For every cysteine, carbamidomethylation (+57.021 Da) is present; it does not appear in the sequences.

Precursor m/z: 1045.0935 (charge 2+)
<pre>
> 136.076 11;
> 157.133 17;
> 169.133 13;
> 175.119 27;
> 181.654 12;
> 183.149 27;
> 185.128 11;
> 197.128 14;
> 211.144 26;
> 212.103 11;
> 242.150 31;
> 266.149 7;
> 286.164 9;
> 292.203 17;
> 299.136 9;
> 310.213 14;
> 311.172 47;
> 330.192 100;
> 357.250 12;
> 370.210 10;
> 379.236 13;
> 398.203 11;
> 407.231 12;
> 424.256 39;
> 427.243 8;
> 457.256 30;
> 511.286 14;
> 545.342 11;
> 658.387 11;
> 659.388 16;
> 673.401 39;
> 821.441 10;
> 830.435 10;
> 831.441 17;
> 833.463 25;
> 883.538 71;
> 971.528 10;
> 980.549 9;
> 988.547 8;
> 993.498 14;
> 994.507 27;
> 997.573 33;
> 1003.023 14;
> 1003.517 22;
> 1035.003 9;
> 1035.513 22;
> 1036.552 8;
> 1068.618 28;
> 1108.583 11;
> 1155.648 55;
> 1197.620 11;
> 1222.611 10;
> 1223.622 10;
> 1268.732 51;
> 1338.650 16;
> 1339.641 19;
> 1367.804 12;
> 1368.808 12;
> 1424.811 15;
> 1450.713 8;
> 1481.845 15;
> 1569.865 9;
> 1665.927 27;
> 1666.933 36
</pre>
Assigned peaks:
mz,ion
169.133,int(PV-CO)
175.119,y1
183.149,a2
197.128,int(PV)
211.144,b2
212.103,int(NP)
242.150,int(IGA)
292.203,b3-H2O
299.136,int(NPS)
310.213,b3
311.172,int(PVN)
398.203,int(VNPS)
407.231,b4-NH3
424.256,b4
511.286,int(PSGGVL)
545.342,y5
673.401,y7
833.463,y18 2+
883.538,y9
980.549,y10-NH3
988.547,y21 2+
997.573,y10
1068.618,y11
1155.648,y12
1268.732,y13
1367.804,y14
1368.808,y14 isotope
1424.811,y15
1481.845,y16
1665.927,y18
1666.933,y18 isotope
Sequence: LPVNPSGGVLSANPIGASGLIR
Probability: 99%
Elemental formula: C92H157N27O28
Monoisotopic mass: 2088.1691 Da
Precursor error: +1.6 ppm
Intensity explained: 59%
Bonds covered: 15 of 21
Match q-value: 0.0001
From protein: Probable lipid carrier protein or keto acyl-CoA thiolase Ltp3 (ltp3, I6YGD8)
Location: 323-344
Order taken from the database: P5-S6, P14-I15, G16-A17, S18-I21

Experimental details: In terms of species, the sample is from Mycobacterium tuberculosis H37Rv. The digesting enzyme was trypsin. Measurements were performed with Orbitrap Eclipse as the instrument.